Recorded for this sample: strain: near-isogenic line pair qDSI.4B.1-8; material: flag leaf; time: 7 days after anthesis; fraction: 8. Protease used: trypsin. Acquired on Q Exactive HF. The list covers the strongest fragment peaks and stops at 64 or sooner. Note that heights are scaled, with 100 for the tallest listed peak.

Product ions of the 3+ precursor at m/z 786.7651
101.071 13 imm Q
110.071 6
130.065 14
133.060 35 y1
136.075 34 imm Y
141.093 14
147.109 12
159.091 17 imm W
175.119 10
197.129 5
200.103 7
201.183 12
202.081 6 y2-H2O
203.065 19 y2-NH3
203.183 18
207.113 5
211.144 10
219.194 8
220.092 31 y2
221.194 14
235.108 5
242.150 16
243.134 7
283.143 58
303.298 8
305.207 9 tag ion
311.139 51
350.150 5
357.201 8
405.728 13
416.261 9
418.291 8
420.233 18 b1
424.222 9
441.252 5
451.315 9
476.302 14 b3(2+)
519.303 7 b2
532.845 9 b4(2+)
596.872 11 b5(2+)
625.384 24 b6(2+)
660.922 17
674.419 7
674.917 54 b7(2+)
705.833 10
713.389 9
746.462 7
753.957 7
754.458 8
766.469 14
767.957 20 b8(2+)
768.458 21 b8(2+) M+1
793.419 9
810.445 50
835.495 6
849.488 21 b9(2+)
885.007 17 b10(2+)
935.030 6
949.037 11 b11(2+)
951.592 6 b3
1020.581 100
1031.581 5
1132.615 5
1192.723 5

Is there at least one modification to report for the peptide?
Affirmative: an iTRAQ 8-plex tag on the N-terminus and an iTRAQ 8-plex tag on K3.

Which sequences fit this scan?
[iTRAQ8plex]-DVK[iTRAQ8plex]IQGVWYAQLESN - almost certain

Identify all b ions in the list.
b1, b2, b3, b4, b5, b6, b7, b8, b9, b10 and b11.